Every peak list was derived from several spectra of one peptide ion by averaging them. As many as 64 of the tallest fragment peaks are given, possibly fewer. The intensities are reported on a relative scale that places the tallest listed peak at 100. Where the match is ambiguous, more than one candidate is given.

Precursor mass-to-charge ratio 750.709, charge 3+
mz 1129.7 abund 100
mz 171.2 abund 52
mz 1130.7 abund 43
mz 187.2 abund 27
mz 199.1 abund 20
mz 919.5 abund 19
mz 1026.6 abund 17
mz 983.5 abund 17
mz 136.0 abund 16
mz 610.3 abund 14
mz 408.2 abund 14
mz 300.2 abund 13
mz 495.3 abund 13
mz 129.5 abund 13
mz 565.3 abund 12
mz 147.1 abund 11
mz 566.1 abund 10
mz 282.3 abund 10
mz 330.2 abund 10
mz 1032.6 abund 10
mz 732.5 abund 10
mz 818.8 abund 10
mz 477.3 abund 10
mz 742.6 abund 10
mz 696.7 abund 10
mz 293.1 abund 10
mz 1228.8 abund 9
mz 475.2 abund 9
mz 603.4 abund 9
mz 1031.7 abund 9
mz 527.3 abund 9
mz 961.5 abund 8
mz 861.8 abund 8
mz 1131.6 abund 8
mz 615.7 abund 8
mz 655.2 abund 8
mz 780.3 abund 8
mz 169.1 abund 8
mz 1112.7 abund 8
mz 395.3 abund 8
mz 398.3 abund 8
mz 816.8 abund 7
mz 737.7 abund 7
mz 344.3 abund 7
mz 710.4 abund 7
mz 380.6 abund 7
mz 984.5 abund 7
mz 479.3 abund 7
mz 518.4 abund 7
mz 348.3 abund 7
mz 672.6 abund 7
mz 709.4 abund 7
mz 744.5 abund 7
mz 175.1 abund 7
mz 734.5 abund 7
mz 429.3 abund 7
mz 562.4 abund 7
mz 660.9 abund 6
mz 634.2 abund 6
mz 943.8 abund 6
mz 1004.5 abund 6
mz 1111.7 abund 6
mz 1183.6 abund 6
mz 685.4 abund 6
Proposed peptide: VVTIDSYEDVPANDEKSLQK
ID confidence: 0.99
PTMs: none; Theoretical neutral mass: 2249.1063 Da; Explained intensity: 55%
Peak labels:
ion	m/z
Imm-Y	136.0
y1	147.1
a2	171.2
b2	199.1
b3-H2O	282.3
b3	300.2
b4-H2O	395.3
y4	475.2
y10 2+	565.3
y5	603.4
b11 2+	610.3
y12 2+	672.6
y6	732.5
y14 2+	818.8
y15 2+	861.8
y16 2+	919.5
y8	961.5
b9-H2O	1004.5
y18 2+	1026.6
y9	1032.6
y10-NH3	1112.7
y10	1129.7
y10 isotope	1130.7
y11	1228.8

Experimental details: The sample was prepared from Zea mays. Fragmented using HCD. Fragment masses are of low resolution, good to about 0.5 m/z.